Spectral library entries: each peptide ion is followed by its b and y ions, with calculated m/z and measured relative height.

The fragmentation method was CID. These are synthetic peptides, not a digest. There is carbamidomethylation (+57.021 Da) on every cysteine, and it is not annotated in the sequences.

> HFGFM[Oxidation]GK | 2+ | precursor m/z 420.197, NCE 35
(702.328,72) y6
(693.281,7) b6
(636.260,8) b5
(555.260,100) y5
(498.238,4) y4
(489.224,3) b4
(351.668,4) y6 2+
(351.170,4) y3
(347.144,1) b6 2+
(342.156,2) b3
(318.634,2) b5 2+
(285.135,77) b2
(278.133,1) y5 2+
(249.623,1) y4 2+
(245.116,1) b4 2+
(204.134,4) y2
(147.113,2) y1

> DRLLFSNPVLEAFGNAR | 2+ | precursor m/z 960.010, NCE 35
(1744.902,3) b16
(1673.865,1) b15
(1647.885,4) y15
(1559.822,1) b14
(1534.801,2) y14
(1502.800,2) b13
(1421.717,5) y13
(1355.732,3) b12
(1284.695,12) b11
(1274.649,6) y12
(1187.617,5) y11
(1155.652,4) b10
(1073.574,14) y10
(1042.568,3) b9
(976.521,1) y9
(943.500,1) b8
(902.497,100) y16 2+
(877.453,4) y8
(872.954,1) b16 2+
(846.447,7) b7
(837.436,1) b15 2+
(824.446,1) y15 2+
(780.414,1) b14 2+
(767.904,1) y14 2+
(764.369,3) y7
(732.404,2) b6
(711.362,1) y13 2+
(678.370,1) b12 2+
(645.372,1) b5
(642.851,1) b11 2+
(635.326,13) y6
(578.330,1) b10 2+
(564.289,2) y5
(521.788,1) b9 2+
(498.303,1) b4
(472.253,1) b8 2+
(439.230,1) y8 2+
(417.220,2) y4
(385.219,1) b3
(360.199,1) y3
(272.135,1) b2

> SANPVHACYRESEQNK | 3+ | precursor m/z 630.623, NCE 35
(1421.623,1) y11
(1285.574,1) b11
(1284.564,1) y10
(1213.527,1) y9
(1156.532,1) b10
(1053.496,1) y8
(1000.431,1) b9
(901.916,1) y15 2+
(890.433,1) y7
(872.379,8) b15 2+
(866.397,18) y14 2+
(837.367,1) b8
(815.357,5) b14 2+
(809.376,100) y13 2+
(760.849,5) y12 2+
(751.328,5) b13 2+
(734.332,1) y6
(711.315,29) y11 2+
(686.807,1) b12 2+
(677.337,2) b7
(643.291,4) b11 2+
(642.786,7) y10 2+
(607.267,7) y9 2+
(606.299,4) b6
(605.289,16) y5
(527.252,1) y8 2+
(518.257,1) y4
(469.241,2) b5
(419.187,1) b8 2+
(389.214,1) y3
(370.172,1) b4
(339.172,1) b7 2+
(303.148,1) y5 2+
(273.119,1) b3
(261.156,1) y2
(195.111,1) y3 2+

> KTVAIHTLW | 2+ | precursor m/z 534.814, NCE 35
(940.525,61) y8
(864.530,71) b8
(839.477,22) y7
(751.446,40) b7
(740.409,23) y6
(669.372,15) y5
(650.398,44) b6
(556.288,97) y4
(513.340,100) b5
(432.769,86) b8 2+
(420.242,7) y7 2+
(419.229,51) y3
(400.255,14) b4
(376.227,42) b7 2+
(335.190,2) y5 2+
(329.218,7) b3
(325.703,5) b6 2+
(318.181,28) y2
(257.173,1) b5 2+
(230.150,5) b2
(205.097,40) y1

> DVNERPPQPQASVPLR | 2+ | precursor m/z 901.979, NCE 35
(1628.839,3) b15
(1515.755,1) b14
(1418.702,8) b13
(1345.770,1) y12
(1319.634,1) b12
(1232.602,1) b11
(1189.669,45) y11
(1161.565,1) b10
(1092.616,3) y10
(1033.506,1) b9
(995.563,1) y9
(936.453,5) b8
(867.505,9) y8
(844.466,100) y15 2+
(814.923,1) b15 2+
(808.395,1) b7
(794.931,3) y14 2+
(770.452,1) y7
(758.381,1) b14 2+
(737.910,3) y13 2+
(711.342,1) b6
(709.855,1) b13 2+
(673.389,13) y12 2+
(642.393,2) y6
(616.805,1) b11 2+
(614.289,15) b5
(595.338,10) y11 2+
(581.286,1) b10 2+
(571.356,1) y5
(546.812,1) y10 2+
(484.324,1) y4
(458.188,1) b4
(434.256,1) y8 2+
(385.256,4) y3
(329.146,1) b3

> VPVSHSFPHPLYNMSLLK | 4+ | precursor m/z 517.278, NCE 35
(1459.777,1) y12
(1312.708,1) y11
(1215.655,1) y10
(1078.597,1) y9
(988.500,1) b9
(984.014,1) y17 2+
(981.544,1) y8
(935.488,1) y16 2+
(903.953,1) b16 2+
(868.460,2) y7
(851.441,1) b8
(847.411,1) b15 2+
(773.908,1) y13 2+
(754.388,1) b7
(738.375,3) b13 2+
(730.392,1) y12 2+
(705.396,1) y6
(681.354,1) b12 2+
(656.858,100) y11 2+
(656.345,1) y17 3+
(640.666,1) b17 3+
(608.331,1) y10 2+
(607.320,1) b6
(602.971,1) b16 3+
(599.822,1) b11 2+
(591.353,2) y5
(565.277,1) b15 3+
(543.280,1) b10 2+
(539.802,6) y9 2+
(536.266,1) b14 3+
(520.288,1) b5
(494.754,3) b9 2+
(492.586,39) b13 3+
(491.276,1) y8 2+
(487.264,1) y12 3+
(460.313,1) y4
(454.572,1) b12 3+
(438.241,1) y11 3+
(434.733,1) y7 2+
(426.224,1) b8 2+
(405.890,1) y10 3+
(383.229,1) b4
(377.698,1) b7 2+
(373.281,1) y3
(353.202,1) y6 2+
(330.171,1) b9 3+
(304.164,1) b6 2+
(296.197,1) b3
(296.180,1) y5 2+
(260.648,1) b5 2+
(230.660,1) y4 2+
(197.128,1) b2
(187.144,1) y3 2+
(147.113,1) y1

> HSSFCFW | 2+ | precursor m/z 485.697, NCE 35
(833.329,1) y6
(766.298,100) b6
(746.297,1) y5
(659.265,1) y4
(619.229,25) b5
(512.196,3) y3
(459.199,3) b4
(383.652,4) b6 2+
(352.166,23) y2
(312.130,1) b3
(310.118,1) b5 2+
(230.103,1) b4 2+
(225.098,1) b2
(205.097,32) y1

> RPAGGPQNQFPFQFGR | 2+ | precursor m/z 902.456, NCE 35
(1647.803,50) y15
(1629.792,23) b15
(1572.771,4) b14
(1550.750,28) y14
(1479.713,29) y13
(1425.702,21) b13
(1422.691,3) y12
(1365.670,14) y11
(1297.644,23) b12
(1268.617,4) y10
(1150.575,15) b11
(1140.558,14) y9
(1053.522,100) b10
(1026.516,47) y8
(898.457,2) y7
(824.405,30) y15 2+
(815.400,8) b15 2+
(786.889,25) b14 2+
(778.395,23) b8
(751.389,68) y6
(740.360,19) y13 2+
(713.355,20) b13 2+
(711.849,11) y12 2+
(683.339,14) y11 2+
(664.353,19) b7
(654.336,18) y5
(649.325,13) b12 2+
(634.812,8) y10 2+
(575.791,11) b11 2+
(536.294,6) b6
(527.265,10) b10 2+
(507.267,11) y4
(439.241,13) b5
(382.220,8) b4
(379.209,7) y3
(325.198,7) b3
(254.161,1) b2

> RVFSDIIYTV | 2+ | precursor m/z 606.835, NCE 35
(1095.583,3) b9
(994.536,43) b8
(957.493,1) y8
(831.472,44) b7
(810.424,1) y7
(723.392,1) y6
(718.388,10) b6
(548.295,100) b9 2+
(497.771,27) b8 2+
(495.281,4) y4
(490.277,7) b4
(416.240,3) b7 2+
(403.245,1) b3
(382.197,18) y3
(303.156,1) b5 2+
(256.177,1) b2
(219.134,16) y2

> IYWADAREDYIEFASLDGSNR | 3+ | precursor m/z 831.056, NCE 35
(1743.801,1) b14
(1672.764,1) b13
(1525.696,6) b12
(1396.653,11) b11
(1283.569,8) b10
(1208.591,2) y11
(1189.538,2) y20 2+
(1120.506,4) b9
(1108.006,11) y19 2+
(1102.003,9) b19 2+
(1095.506,15) y10
(1058.487,15) b18 2+
(1014.966,1) y18 2+
(1005.479,4) b8
(979.448,3) y17 2+
(966.464,23) y9
(915.920,50) b15 2+
(886.416,2) y15 2+
(876.436,2) b7
(872.404,78) b14 2+
(819.396,50) y8
(808.365,3) y14 2+
(763.352,26) b12 2+
(748.358,73) y7
(720.335,2) b6
(698.830,20) b11 2+
(686.331,2) y12 2+
(661.326,32) y6
(649.298,3) b5
(642.288,13) b10 2+
(604.799,3) y11 2+
(548.257,100) y10 2+
(548.242,100) y5
(534.271,2) b4
(503.243,1) b8 2+
(483.736,4) y9 2+
(463.234,4) b3
(433.215,46) y4
(376.194,8) y3
(374.683,1) y7 2+
(331.167,1) y6 2+
(289.162,5) y2
(277.155,3) b2

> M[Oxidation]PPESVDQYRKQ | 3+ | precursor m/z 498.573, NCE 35
(1219.541,1) b10
(1152.564,1) y9
(1063.440,1) b9
(1023.522,1) y8
(936.490,1) y7
(900.377,1) b8
(837.421,1) y6
(772.318,5) b7
(722.394,3) y5
(674.322,52) b11 2+
(673.839,52) y11 2+
(657.291,2) b6
(625.312,100) y10 2+
(610.274,2) b10 2+
(594.336,3) y4
(576.786,15) y9 2+
(558.223,1) b5
(512.265,12) y8 2+
(468.749,3) y7 2+
(431.272,1) y3
(419.214,3) y6 2+
(361.701,17) y5 2+
(342.148,1) b3
(297.672,1) y4 2+
(275.171,1) y2
(245.095,6) b2
(216.140,1) y3 2+
(147.076,1) y1